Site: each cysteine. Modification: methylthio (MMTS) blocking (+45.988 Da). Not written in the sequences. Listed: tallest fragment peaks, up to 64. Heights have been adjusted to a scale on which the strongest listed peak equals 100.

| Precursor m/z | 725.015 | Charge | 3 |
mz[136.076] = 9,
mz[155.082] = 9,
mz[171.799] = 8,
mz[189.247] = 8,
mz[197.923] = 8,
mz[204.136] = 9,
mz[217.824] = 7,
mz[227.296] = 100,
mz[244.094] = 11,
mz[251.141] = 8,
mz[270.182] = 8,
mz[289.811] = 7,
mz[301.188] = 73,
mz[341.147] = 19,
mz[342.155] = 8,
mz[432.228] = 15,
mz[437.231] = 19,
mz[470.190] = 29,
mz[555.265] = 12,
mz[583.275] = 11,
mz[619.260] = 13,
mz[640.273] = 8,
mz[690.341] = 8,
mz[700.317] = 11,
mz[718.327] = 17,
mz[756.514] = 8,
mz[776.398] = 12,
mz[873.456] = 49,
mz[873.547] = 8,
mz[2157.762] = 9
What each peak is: 204.136 -> y(2) +GK; 301.188 -> y(3) +P; 432.228 -> y(4) +M; 776.398 -> y(8); 873.456 -> y(9) +P; 437.231 -> y(9)++; 619.260 -> b(6); 718.327 -> b(7) +V; 700.317 -> b(7)-H2O; 155.082 -> int PG; 244.094 -> int EN; 341.147 -> int PEN; 470.190 -> int PENE
Peptide candidates:
1. CGLGELVLPENEPGSSIMPGK: good, 90%
Observed mass: 2172.023 Da

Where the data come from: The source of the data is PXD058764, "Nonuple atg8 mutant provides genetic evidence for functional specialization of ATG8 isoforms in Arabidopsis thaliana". The sample material stems from Arabidopsis thaliana. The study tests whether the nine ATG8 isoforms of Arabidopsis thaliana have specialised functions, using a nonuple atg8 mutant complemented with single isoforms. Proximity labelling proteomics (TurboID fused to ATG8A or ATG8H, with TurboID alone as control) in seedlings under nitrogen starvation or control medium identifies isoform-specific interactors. The sample: strain: Col-0; material: seedlings, 7-day-old; extract: streptavidin pull-down of biotinylated proteins, on-bead trypsin digest. Protein cleavage by trypsin. Instrument and fragmentation method: Orbitrap Exploris 480, HCD.